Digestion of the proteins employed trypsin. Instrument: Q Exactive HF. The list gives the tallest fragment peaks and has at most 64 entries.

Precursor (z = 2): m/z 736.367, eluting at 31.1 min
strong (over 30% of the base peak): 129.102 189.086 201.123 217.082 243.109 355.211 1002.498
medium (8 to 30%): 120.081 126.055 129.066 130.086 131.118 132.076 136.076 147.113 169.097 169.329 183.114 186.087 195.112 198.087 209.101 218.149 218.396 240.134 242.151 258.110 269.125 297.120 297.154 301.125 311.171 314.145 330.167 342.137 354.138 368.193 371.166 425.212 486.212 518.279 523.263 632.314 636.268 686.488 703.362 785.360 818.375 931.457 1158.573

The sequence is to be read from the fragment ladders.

For precursor m/z 736.367 and charge 2+: neutral mass 1470.719 Da.

y ladder (C-terminus first), start = water + proton (19.018):
y1 147.113: +128.095 = K
y2 218.149: +71.036 = A
y3 355.211: +137.062 = H
y4 518.279: +163.068 = Y
y5 632.314: +114.035 = N
y6 703.362: +71.048 = A
y7 818.375: +115.013 = D
y8 931.457: +113.082 = L/I
y9 1002.498: +71.041 = A
y11 1158.573: +156.075 = a gap (could be G + V, in either order)
Gap between the last y ion and the whole peptide (MH+): 313.15 = a gap (residues unknown)

We read the b series from the N-terminus, starting from a proton (1.007):
b ion 243.109: +242.102 = a gap (could be N + Q, in either order)
b ion 314.145: +71.036 = A
b ion 371.166: +57.021 = G

From b 371.166, y 1002.498 and the neutral mass: 99.07 = V

Sequence with mass gaps: <gap 242.102>AGVALDANYHAK. Mass does not tell L from I, so L stands for either.

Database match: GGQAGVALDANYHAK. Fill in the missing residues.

GGQ weighs 242.102, for the gap of 242.102.
Calculated mass 1470.722 Da; observed 1470.719 Da.

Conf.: high
Matched peaks: 129.066 -> AG internal; 129.102 -> y1-H2O; 130.086 -> y1-NH3; 136.076 -> imm(Y); 147.113 -> y1; 186.087 -> GQ internal; 201.123 -> y2-NH3; 209.101 -> HA internal; 218.149 -> y2; 243.109 -> b3; 297.120 -> b4-NH3; 314.145 -> b4; 354.138 -> b5-NH3; 355.211 -> y3; 371.166 -> b5; 486.212 -> ANYH internal; 518.279 -> y4; 523.263 -> b7-H2O; 632.314 -> y5; 703.362 -> y6; 818.375 -> y7; 931.457 -> y8; 1002.498 -> y9; 1158.573 -> y11